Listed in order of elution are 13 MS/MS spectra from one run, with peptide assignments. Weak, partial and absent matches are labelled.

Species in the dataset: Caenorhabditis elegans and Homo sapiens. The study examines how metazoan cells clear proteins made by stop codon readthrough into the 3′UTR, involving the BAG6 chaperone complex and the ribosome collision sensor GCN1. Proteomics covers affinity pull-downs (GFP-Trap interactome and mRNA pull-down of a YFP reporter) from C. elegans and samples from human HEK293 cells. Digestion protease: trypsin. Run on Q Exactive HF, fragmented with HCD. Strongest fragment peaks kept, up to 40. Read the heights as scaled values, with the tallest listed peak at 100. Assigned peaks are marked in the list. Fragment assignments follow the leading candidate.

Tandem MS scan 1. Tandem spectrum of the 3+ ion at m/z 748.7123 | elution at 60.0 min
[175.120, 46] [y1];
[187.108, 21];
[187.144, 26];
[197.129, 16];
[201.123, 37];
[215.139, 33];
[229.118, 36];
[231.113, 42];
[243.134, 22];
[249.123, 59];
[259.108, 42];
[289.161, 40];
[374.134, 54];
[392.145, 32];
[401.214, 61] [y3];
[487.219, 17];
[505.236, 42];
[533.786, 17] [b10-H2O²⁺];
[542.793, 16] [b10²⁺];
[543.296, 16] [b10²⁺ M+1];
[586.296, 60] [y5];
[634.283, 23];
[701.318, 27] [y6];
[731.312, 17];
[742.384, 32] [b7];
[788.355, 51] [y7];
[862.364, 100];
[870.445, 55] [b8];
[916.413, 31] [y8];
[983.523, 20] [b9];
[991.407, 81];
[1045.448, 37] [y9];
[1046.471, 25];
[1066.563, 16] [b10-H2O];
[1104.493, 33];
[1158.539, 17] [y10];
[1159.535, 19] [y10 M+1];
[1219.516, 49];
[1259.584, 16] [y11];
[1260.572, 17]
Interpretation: IRQESGAQITLEQSN[Deamidated]GQPER selected as M+2 - 90%

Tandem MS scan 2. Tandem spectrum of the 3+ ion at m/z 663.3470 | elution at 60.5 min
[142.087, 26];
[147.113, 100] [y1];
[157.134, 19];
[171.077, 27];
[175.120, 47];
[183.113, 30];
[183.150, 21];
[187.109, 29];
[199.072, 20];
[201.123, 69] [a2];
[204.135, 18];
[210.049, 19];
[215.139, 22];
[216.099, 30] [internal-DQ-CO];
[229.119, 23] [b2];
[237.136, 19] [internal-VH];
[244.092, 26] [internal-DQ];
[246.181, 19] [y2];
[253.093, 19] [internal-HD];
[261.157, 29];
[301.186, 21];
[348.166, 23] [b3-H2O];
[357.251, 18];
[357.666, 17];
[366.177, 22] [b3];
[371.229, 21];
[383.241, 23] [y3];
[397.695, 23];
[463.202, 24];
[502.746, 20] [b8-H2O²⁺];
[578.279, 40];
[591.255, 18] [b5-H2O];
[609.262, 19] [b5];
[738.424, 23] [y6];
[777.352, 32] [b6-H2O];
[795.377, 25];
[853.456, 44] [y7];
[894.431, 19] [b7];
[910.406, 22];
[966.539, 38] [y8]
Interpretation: EVHDQK[Carboxymethyl]VQLDNLQHVK - 75% / something unlisted - 25%

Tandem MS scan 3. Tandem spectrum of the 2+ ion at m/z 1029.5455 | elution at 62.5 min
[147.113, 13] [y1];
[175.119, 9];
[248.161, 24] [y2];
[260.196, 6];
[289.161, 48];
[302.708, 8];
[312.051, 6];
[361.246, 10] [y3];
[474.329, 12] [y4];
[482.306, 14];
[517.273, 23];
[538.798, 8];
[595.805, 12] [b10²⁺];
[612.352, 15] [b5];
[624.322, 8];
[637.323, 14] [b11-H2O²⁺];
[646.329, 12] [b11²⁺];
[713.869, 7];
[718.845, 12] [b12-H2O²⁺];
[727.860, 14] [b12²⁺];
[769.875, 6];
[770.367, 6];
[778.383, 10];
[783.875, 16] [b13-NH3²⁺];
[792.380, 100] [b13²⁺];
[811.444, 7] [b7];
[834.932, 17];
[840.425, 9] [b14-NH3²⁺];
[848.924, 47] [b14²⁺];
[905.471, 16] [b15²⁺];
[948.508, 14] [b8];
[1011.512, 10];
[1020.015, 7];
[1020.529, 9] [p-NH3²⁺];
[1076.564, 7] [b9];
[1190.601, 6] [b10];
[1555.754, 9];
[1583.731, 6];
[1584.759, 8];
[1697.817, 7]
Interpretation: LNRVEQAHQNTYELITK selected as M+1 - 99%

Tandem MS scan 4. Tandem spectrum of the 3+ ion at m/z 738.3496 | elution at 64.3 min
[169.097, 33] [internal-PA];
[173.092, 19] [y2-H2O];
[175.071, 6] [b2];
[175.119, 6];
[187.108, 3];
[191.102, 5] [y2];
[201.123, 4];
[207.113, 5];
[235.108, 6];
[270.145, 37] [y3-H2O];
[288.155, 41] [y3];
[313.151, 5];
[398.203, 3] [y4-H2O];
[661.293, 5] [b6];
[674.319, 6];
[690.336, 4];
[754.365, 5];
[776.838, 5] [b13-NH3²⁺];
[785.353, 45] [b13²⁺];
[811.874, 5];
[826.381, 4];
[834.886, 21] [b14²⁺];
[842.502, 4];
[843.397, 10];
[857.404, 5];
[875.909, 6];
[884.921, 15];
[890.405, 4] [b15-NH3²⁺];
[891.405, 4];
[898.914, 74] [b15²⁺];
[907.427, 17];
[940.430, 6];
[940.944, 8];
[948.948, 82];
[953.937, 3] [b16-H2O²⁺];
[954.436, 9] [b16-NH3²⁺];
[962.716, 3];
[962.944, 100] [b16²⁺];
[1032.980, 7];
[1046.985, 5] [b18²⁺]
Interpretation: SSNESRPTFYREDVQQPAT selected as M+1 - 90%

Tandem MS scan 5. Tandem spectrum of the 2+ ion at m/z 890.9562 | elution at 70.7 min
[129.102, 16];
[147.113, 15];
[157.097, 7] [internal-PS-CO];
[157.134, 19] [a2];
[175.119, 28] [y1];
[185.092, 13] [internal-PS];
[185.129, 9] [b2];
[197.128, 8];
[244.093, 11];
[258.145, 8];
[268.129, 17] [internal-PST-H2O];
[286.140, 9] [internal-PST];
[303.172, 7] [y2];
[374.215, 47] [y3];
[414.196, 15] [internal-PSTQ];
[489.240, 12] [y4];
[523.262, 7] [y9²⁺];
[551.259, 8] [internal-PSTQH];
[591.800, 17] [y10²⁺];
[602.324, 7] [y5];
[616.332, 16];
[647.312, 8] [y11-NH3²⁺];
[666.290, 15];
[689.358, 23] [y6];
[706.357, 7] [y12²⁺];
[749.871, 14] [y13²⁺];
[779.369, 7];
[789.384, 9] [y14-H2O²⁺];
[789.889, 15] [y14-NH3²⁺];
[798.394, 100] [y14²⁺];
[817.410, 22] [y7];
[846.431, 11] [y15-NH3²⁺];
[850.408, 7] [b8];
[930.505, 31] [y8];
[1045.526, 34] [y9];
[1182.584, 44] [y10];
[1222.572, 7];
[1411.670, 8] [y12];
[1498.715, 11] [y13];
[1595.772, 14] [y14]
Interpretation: ALPSTQHDIQSLDAQR selected as M+1 - 99%

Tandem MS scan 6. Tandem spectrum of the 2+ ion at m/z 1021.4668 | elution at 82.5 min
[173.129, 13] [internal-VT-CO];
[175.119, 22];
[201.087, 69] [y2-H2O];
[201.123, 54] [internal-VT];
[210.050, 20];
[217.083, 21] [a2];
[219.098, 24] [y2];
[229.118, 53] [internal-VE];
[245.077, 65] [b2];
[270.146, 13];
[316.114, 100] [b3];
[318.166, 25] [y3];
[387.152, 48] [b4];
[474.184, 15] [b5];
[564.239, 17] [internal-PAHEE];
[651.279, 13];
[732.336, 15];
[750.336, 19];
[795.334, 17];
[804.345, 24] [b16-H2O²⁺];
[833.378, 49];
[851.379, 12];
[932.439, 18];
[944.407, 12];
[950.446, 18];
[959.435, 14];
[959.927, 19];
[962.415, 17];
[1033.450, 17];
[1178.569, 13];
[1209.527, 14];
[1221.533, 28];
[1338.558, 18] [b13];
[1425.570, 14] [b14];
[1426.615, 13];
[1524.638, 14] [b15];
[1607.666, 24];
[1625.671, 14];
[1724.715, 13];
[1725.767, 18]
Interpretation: DEAASTAEPAHEESVTVVEA - 99%

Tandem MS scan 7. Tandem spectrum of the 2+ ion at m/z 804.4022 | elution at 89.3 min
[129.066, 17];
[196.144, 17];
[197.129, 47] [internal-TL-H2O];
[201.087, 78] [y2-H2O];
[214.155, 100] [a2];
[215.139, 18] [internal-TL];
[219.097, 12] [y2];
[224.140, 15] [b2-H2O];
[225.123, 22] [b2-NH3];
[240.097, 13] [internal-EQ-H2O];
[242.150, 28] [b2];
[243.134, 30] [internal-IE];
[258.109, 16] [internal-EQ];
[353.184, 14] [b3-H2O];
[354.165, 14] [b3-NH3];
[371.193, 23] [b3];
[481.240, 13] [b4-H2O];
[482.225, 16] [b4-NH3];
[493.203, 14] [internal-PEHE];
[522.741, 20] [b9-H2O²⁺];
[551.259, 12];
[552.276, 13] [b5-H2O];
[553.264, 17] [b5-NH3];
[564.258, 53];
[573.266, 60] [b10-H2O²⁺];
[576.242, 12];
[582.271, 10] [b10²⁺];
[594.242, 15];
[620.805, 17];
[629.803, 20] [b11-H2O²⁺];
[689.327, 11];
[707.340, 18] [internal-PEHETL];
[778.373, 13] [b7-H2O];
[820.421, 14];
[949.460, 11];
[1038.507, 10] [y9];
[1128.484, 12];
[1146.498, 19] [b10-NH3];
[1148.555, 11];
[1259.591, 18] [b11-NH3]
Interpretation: QIEQAPEHETLLEA - 90%

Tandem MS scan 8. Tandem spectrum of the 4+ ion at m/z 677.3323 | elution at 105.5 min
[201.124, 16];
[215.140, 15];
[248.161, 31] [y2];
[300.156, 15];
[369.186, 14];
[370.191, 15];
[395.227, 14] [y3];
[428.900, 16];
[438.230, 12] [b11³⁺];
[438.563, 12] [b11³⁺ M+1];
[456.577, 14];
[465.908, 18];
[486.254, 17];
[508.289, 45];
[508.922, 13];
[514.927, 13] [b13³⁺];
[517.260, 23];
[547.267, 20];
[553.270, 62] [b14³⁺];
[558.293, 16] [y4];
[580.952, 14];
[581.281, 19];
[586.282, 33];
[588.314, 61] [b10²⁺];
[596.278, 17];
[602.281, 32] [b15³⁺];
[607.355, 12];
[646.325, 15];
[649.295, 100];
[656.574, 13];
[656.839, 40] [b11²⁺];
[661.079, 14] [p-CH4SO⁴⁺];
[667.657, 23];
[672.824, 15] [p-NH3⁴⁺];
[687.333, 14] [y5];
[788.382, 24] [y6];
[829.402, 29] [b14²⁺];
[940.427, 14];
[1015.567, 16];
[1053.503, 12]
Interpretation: RLYVSGVREDHTEDM[Oxidation]LTEYFTK selected as M+1 - 90%

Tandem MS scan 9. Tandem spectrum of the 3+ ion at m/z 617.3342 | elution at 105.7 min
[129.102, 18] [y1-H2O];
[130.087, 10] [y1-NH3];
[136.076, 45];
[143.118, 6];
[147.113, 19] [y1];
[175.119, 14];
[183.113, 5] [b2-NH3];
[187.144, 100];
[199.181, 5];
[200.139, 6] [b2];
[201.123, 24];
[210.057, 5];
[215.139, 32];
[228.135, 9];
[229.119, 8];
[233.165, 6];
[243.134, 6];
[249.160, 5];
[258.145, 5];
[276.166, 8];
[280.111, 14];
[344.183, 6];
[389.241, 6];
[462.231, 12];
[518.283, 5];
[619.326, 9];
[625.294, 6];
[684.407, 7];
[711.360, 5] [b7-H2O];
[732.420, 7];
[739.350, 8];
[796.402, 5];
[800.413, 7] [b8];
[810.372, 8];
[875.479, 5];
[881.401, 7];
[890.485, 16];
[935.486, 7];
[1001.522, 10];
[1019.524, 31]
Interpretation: KADAELTAISNDASLSIK selected as M+3 - 60% / something unlisted - 40%

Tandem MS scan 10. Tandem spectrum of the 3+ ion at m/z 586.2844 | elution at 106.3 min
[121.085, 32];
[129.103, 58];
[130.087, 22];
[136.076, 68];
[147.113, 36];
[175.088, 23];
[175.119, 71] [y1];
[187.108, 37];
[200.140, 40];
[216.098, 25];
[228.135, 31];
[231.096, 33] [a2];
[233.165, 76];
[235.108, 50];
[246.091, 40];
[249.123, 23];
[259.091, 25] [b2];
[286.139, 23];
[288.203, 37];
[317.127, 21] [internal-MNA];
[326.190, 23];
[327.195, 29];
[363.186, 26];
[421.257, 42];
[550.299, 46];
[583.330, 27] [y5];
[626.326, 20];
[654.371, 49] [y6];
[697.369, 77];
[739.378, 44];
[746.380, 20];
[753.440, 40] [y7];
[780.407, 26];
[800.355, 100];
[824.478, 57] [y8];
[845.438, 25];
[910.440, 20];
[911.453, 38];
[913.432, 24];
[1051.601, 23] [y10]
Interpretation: EEMNAMNLAVAHSLAR - 90%
Apparently also in the isolation window: SQSRPEDIM[Oxidation]FEVFR, 3+, precursor 586.28. Ions: b2 216.098, y3 421.257, y4 550.299, y5 697.369, b7 800.355

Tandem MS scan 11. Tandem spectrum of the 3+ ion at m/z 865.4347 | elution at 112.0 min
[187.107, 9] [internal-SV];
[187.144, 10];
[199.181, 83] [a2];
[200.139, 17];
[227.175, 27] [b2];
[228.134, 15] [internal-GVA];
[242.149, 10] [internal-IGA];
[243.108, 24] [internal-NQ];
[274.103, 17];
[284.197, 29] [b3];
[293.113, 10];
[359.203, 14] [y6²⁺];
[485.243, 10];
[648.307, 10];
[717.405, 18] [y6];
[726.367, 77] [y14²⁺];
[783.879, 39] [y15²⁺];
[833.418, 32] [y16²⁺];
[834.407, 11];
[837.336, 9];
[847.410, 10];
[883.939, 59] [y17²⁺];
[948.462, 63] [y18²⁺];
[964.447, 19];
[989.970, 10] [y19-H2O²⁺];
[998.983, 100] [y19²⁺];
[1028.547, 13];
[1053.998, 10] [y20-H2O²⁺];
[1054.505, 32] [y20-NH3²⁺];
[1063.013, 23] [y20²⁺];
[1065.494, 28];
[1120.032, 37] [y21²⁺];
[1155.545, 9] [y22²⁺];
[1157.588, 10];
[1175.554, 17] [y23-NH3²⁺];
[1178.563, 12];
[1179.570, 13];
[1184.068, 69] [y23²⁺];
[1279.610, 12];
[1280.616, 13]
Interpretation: LIGANQTETVDAFSSGVADREASVR selected as M+1 - 90%

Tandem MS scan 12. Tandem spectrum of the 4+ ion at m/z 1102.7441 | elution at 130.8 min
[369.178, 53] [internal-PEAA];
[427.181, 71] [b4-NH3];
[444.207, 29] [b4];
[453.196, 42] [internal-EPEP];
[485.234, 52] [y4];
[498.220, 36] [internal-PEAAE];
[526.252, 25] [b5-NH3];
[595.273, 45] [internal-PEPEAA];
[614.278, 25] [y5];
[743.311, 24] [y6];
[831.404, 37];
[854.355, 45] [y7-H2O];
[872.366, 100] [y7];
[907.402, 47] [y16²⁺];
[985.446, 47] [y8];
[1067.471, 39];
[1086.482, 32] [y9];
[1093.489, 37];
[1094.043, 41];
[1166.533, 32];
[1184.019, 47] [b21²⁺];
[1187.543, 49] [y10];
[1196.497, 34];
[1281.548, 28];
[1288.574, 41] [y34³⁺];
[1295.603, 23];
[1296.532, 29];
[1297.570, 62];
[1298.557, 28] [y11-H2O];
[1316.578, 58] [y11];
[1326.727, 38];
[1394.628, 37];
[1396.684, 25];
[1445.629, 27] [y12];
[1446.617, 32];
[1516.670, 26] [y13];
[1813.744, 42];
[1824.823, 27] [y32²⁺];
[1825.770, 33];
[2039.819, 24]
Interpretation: QSLDVSQDAQVETEQHIEEAEPEPEAAEETTIEEEHSEL selected as M+2 - 65% / QSLDVSQ[Deamidated]DAQVETEQHIEEAEPEPEAAEETTIEEEHSEL selected as M+1 - 5% / QSLDVSQDAQ[Deamidated]VETEQHIEEAEPEPEAAEETTIEEEHSEL selected as M+1 - 5% / QSLDVSQDAQVETEQ[Deamidated]HIEEAEPEPEAAEETTIEEEHSEL selected as M+1 - 5% / something unlisted - 20%
Either deamidation, or the instrument picked a heavier isotope.

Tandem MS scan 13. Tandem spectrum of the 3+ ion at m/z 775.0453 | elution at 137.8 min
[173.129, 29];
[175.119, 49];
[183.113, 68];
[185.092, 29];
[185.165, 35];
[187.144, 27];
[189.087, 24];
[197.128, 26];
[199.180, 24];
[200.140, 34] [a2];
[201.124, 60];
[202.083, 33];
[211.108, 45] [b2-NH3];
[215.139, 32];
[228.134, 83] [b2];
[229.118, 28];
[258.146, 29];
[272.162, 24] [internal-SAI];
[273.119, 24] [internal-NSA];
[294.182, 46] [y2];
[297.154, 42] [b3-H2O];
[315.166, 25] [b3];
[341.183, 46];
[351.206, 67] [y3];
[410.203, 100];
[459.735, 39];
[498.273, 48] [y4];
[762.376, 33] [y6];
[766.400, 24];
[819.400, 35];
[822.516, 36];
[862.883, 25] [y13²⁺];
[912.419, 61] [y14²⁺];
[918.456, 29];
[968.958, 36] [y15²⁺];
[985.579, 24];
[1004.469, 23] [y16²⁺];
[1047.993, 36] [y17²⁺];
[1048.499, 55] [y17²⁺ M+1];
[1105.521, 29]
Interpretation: LNSAIVYDRDYSYTYFGFK selected as M+1 - 99%